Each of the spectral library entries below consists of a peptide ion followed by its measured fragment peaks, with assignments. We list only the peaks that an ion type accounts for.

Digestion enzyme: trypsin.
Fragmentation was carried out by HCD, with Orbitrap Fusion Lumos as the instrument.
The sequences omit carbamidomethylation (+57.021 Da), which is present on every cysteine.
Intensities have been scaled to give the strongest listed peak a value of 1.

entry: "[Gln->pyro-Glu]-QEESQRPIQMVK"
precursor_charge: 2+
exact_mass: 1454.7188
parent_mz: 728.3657
mz_values: [129.102, 130.086, 147.112, 241.081, 246.180, 339.203, 377.220, 505.282, 531.745, 540.258, 605.778, 608.327, 715.414, 741.312, 923.454, 951.448, 1079.504, 1182.551, 1210.544, 1281.620, 1309.614]
intensity_values: [0.266, 0.251, 0.499, 0.089, 0.336, 0.115, 0.275, 0.118, 0.093, 0.170, 0.166, 0.129, 0.196, 0.470, 0.107, 0.391, 1.000, 0.294, 0.814, 0.182, 0.474]
assignment: ["y1-H2O", "y1-NH3", "y1", "b2", "y2", "internal PIQ", "y3", "y4", "b9-NH3²⁺", "b9²⁺", "b10²⁺", "y10²⁺", "y6", "b6", "a8", "b8", "b9", "a10", "b10", "a11", "b11"]
Certainty: secure, 99%